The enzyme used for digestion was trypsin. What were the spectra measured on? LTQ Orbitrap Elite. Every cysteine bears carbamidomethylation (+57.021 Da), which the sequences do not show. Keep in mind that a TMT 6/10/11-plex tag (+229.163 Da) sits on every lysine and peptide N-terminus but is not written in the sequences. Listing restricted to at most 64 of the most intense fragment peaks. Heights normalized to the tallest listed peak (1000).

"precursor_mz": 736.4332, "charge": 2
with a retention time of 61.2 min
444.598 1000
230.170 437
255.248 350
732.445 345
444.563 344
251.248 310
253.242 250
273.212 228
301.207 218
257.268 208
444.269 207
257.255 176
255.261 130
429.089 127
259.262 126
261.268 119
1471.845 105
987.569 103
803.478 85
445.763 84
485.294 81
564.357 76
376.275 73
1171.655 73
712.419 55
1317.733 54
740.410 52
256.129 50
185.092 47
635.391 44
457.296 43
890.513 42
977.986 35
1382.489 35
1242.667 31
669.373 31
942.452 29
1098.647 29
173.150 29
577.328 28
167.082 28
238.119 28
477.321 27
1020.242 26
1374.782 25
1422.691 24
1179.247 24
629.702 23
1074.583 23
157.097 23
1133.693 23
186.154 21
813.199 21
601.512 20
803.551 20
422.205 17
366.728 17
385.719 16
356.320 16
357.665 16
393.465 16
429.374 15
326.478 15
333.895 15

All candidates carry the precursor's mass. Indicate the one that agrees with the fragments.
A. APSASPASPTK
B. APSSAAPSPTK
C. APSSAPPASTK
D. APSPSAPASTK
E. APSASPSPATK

D, namely APSPSAPASTK. The number of matched b and y ions is 10 for A, 7 for B, 12 for C, 16 for D and 10 for E.

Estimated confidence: secure
Fragment assignments: 230.170 (whole tag); 238.119 (internal-PSA-H2O); 256.129 (internal-PSA); 273.212 (a1); 301.207 (b1); 366.728 (y5++); 376.275 (y1); 445.763 (y7++); 457.296 (a3); 477.321 (y2); 485.294 (b3); 564.357 (y3); 577.328 (y10-H2O++); 635.391 (y4); 669.373 (b5); 712.419 (a6); 732.445 (y5); 740.410 (b6); 803.478 (y6); 890.513 (y7); 987.569 (y8); 1074.583 (y9); 1171.655 (y10); 1471.845 (precursor)